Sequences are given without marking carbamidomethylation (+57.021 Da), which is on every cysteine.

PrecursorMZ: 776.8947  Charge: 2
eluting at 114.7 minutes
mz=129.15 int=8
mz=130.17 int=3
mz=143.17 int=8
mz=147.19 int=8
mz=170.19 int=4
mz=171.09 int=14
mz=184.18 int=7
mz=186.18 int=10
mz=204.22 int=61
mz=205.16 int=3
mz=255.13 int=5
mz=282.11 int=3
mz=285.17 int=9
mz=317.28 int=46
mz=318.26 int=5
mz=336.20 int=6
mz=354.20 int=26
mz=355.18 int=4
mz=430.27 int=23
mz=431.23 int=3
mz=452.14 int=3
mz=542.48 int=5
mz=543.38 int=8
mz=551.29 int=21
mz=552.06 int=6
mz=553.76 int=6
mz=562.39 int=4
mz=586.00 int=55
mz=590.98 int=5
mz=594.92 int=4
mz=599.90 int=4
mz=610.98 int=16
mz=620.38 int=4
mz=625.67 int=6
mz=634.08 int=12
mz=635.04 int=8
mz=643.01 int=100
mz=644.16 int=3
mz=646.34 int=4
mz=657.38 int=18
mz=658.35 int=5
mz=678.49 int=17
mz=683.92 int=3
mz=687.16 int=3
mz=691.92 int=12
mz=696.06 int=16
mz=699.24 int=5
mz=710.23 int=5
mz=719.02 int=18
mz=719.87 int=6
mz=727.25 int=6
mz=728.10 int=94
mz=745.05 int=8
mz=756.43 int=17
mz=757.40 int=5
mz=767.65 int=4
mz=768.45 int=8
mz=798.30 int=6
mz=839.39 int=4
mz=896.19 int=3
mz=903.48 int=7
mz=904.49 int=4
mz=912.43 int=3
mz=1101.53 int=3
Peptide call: VANS[Phospho]PTM[Oxidation]VNLLLGK (secure, 99%)
Mass error: +1.1 ppm
Share of listed intensity explained: 74%
Precursor neutral mass: 1551.775 Da
Annotation: 147.19 -> y1 +K, 204.22 -> y2 +G, 317.28 -> y3 +L, 430.27 -> y4 +L, 543.38 -> y5 +L, 657.38 -> y6 +N, 756.43 -> y7 +V, 903.48 -> y8 +M[Oxidation], 1101.53 -> y10 +PT, 551.29 -> y10^2, 691.92 -> y12^2 +NS[Phospho], 171.09 -> b2 +VA, 285.17 -> b3 +N, 452.14 -> b4 +S[Phospho], 129.15 -> y1-18, 186.18 -> y2-18, 586.00 -> y11-98^2, 643.01 -> y12-98^2, 678.49 -> y13-98^2, 354.20 -> b4-98, 699.24 -> b7-98, 798.30 -> b8-98, 912.43 -> b9-98, 143.17 -> a2, 728.10 -> parent-98^2, 355.18 -> b4-98 iso1, 431.23 -> y4 iso1, 658.35 -> y6 iso1, 757.40 -> y7 iso1, 904.49 -> y8 iso1

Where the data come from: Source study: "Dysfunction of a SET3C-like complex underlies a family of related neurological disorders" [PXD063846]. The sample derives from Mus musculus. Sample conditions: material: cells; treatment: bait: wild-type EGFP-ANKRD11. Proteins were digested with trypsin. Ions fragmented via HCD. Fragment m/z values are accurate only to about 0.5.